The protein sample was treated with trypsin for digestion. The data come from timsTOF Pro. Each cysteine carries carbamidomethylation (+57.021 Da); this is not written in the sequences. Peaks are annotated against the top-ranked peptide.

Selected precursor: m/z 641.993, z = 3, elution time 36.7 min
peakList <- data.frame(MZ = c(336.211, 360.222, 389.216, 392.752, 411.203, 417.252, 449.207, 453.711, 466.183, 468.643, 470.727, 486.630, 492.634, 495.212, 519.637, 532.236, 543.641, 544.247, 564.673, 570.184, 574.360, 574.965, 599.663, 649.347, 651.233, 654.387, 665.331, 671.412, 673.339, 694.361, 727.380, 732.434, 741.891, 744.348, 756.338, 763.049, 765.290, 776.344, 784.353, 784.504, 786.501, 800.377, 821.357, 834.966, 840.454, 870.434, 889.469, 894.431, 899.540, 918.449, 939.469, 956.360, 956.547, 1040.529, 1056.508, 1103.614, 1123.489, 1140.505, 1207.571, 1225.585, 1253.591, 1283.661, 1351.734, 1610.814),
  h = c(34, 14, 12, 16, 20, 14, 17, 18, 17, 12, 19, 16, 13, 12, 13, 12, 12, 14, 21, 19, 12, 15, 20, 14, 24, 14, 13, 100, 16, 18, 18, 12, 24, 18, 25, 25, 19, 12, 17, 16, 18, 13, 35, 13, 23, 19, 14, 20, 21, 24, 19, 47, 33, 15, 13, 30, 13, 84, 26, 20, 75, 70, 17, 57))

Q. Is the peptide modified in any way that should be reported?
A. No, none.

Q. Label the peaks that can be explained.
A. y6 = 671.412; b11 = 1140.505; b12 = 1253.591; y15 = 1610.814; y6 2+ = 336.211; y9 = 956.547; y10 = 1103.614; y13 2+ = 741.891; y8 = 899.540; a12 = 1225.585; b8 2+ = 411.203; y16 2+ = 870.434; y7 2+ = 392.752; y7 = 784.504; y6-NH3 = 654.387; b17 2+ = 889.469; b11-NH3 = 1123.489; y5 = 574.360

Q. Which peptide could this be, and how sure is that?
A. LAEGAHNQFGDLPTVARK [90%]